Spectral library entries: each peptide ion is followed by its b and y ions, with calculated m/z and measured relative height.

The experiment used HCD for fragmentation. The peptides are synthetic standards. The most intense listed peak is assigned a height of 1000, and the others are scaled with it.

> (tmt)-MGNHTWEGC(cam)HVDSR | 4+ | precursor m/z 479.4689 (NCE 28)
```text
175.119(50) y1
262.151(1000) y2
307.156(140) y5++
335.171(440) b4++
377.178(610) y3
385.694(370) b5++
415.682(240) y7++
416.181(110) y10+++
461.867(90) y11+++
476.246(440) y4
478.734(50) b6++
480.543(150) b10+++
532.275(600) b3
543.255(80) b7++
551.908(140) b12+++
571.766(130) b8++
573.243(320) y9++
613.305(130) y5
623.767(320) y10++
651.781(130) b9++
669.334(100) b4
720.311(50) b10++
830.357(150) y7
959.400(110) y8
```

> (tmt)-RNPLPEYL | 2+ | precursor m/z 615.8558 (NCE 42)
```text
132.102(222) y1
295.165(481) y2
355.729(741) b4++
386.271(426) b1
404.256(574) b5++
424.208(19) y3
468.777(1000) b6++
500.314(296) b2
521.261(241) y4
550.309(74) b7++
597.367(185) b3
710.451(370) b4
731.397(19) y6
807.504(19) b5
936.546(278) b6
```

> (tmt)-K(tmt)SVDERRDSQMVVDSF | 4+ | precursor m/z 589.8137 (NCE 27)
```text
166.086(350) y1
253.118(200) y2
294.218(20) b1++
368.145(20) y3
387.268(10) b3++
444.781(1000) b4++
482.281(120) b8+++
509.303(50) b5++
511.291(10) b9+++
553.977(30) b10+++
597.658(110) b11+++
630.680(250) b12+++
663.703(160) b13+++
670.325(20) y11++
702.046(510) b14+++
731.056(290) b15+++
734.846(380) y12++
888.555(40) b4
```

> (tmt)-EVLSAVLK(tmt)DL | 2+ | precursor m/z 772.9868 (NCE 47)
```text
359.213(1000) b1
458.281(490) b2
571.365(260) b3
604.387(150) y3
658.397(340) b4
707.440(10) b9++
717.471(90) y4
729.434(270) b5
816.539(40) y5
828.503(120) b6
887.576(20) y6
941.587(30) b7
974.608(40) y7
1087.692(20) y8
```

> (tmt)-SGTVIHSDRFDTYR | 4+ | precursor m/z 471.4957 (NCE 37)
```text
175.119(310) y1
317.202(50) b1
338.182(50) y2
374.224(170) b2
399.520(270) y9+++
412.745(10) b6++
429.217(220) y6++
437.214(20) y10+++
439.230(370) y3
456.261(50) b7++
475.271(1000) b3
482.251(20) b11+++
486.730(50) y7++
530.246(590) y8++
554.257(60) y4
574.340(680) b4
598.776(730) y9++
655.318(230) y10++
687.424(140) b5
701.325(100) y5
704.852(10) y11++
722.873(10) b11++
783.887(10) y13++
```

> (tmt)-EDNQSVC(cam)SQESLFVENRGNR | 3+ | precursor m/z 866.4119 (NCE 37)
```text
175.119(690) y1
251.646(50) y4++
289.162(60) y2
308.667(940) y5++
346.183(450) y3
359.213(360) b1
373.189(80) y6++
422.723(90) y7++
474.240(970) b2
496.257(200) y8++
502.284(40) y4
552.799(120) y9++
588.283(350) b3
596.315(700) y10++
616.327(190) y5
660.836(90) y11++
716.341(680) b4
724.866(70) y12++
745.370(100) y6
768.382(170) y13++
803.373(950) b5
844.438(90) y7
848.397(310) y14++
897.931(110) y15++
902.442(1000) b6
941.447(170) y16++
991.507(170) y8
1005.477(60) y17++
1062.472(940) b7
1104.591(50) y9
1120.011(180) y19++
1149.504(150) b8
1191.623(90) y10
1212.058(300) b19++
```

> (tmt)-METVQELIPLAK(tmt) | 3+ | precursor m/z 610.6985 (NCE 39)
```text
329.228(150) y4++
361.211(30) b1
376.276(180) y1
447.313(460) y2
490.253(60) b2
560.397(220) y3
591.301(240) b3
657.450(1000) y4
690.369(320) b4
770.534(30) y5
818.428(250) b5
947.471(620) b6
1060.555(220) b7
1173.639(40) b8
```

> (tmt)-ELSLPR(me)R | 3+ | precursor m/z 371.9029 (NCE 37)
```text
175.119(940) y1
221.648(180) y3++
278.190(50) y4++
321.706(90) y5++
345.236(20) y2
359.213(940) b1
378.248(330) y6++
442.288(190) y3
472.297(840) b2
555.373(20) y4
559.329(1000) b3
642.405(60) y5
672.413(110) b4
755.489(20) y6
```

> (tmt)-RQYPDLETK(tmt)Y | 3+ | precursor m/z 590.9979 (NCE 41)
```text
182.081(80) y1
193.639(40) b1++
257.669(90) b2++
339.200(30) b3++
386.271(130) b1
387.727(80) b4++
445.240(1000) b5++
501.782(50) b6++
514.330(40) b2
539.339(190) y2
566.303(100) b7++
640.387(350) y3
677.393(80) b3
769.429(220) y4
882.513(210) y5
889.473(260) b5
997.540(60) y6
1002.557(30) b6
1094.593(70) y7
1131.600(70) b7
1232.647(30) b8
```

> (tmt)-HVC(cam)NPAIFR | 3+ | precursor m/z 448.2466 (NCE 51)
```text
175.119(400) y1
184.118(100) b1++
322.187(140) y2
367.229(1000) b1
435.271(80) y3
466.298(110) b2
506.309(100) y4
603.361(80) y5
626.328(10) b3
```